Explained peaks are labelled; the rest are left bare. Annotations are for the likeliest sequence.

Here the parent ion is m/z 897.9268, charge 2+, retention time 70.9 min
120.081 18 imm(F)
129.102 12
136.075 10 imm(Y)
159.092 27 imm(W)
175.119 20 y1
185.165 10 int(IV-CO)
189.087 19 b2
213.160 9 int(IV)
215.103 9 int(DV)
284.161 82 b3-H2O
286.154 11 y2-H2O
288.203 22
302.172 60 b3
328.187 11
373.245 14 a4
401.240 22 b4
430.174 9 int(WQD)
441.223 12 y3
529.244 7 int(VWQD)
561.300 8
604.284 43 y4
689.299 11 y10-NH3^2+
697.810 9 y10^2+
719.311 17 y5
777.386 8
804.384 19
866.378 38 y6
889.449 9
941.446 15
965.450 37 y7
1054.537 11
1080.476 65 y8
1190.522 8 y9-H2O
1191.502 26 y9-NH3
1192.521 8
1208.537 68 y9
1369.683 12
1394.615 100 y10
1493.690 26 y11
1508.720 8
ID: TSIVWQDVFDYHER (confidence 99%)
PTMs: none | Formula: C82H115N21O25 | Bonds covered: 11 of 13 | Protein: Beta-hexosaminidase (hexa, A0A8M9PGT9) | Measured neutral mass: 1793.839 Da | Residues the ladder does not order: T1-S2, H12-E13

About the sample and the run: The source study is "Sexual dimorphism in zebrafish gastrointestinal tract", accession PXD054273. In terms of species, the sample is from Danio rerio. Experimental condition: material: gastrointestinal tract. Proteins were subjected to digestion with trypsin. For these measurements the instrument was Q Exactive HF and fragmentation was done by HCD.